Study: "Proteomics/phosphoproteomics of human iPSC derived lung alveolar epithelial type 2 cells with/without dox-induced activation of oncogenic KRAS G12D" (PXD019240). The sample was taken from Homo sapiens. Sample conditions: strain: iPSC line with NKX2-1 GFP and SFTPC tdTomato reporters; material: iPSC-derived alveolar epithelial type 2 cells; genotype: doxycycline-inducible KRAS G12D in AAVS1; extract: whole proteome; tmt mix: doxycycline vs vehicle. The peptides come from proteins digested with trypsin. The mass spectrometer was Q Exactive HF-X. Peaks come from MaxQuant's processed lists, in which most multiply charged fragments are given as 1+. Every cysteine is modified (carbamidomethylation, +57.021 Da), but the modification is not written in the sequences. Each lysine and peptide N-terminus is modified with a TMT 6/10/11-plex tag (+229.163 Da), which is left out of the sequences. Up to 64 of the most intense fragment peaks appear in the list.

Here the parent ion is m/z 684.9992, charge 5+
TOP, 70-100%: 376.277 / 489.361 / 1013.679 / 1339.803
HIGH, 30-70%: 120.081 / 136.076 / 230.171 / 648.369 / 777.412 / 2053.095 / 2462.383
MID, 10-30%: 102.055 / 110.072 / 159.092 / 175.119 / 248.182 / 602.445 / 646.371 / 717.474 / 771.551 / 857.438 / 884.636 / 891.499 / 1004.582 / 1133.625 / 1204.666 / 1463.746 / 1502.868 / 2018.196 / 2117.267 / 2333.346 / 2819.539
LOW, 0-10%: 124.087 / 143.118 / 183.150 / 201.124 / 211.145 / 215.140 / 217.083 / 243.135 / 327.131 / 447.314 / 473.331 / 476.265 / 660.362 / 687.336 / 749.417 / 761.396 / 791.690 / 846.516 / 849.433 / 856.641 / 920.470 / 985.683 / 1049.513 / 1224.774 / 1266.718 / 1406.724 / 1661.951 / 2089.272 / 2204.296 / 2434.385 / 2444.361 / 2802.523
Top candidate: LKAIEPNDYTGKVSEEIEDIIK (confidence 99%)
PTMs: only the fixed ones | Molecular formula: C143[13C]16H262N30[15N]4O47 | Calculated mass: 3419.9575 Da | Mass error: +0.6 ppm | Intensity explained: 62% | Protein: Gamma-glutamylcyclotransferase (GGCT, O75223) | Observed mass: 3419.960 Da | Residues whose order the peaks leave open: L1-A3, P6-N7, T10-K12
Fragment matches: 102.06 Imm-E, 136.08 Imm-Y, 215.14 internal IE-CO, 217.08 internal SE, 230.17 tag ion, 243.14 internal IE, 327.13 internal PND, 376.28 y1, 489.36 y2, 602.45 y3, 717.47 y4, 771.55 b3, 846.52 y5, 856.64 a4, 884.64 b4, 985.68 a5, 1013.68 b5, 1204.67 y17++, 1224.77 b7, 1339.80 b8, 1502.87 b9, 2018.20 b12, 2089.27 a13, 2117.27 b13, 2204.30 b14, 2333.35 b15, 2434.39 a16, 2444.36 b16-H2O, 2462.38 b16, 2802.52 b19-NH3, 2819.54 b19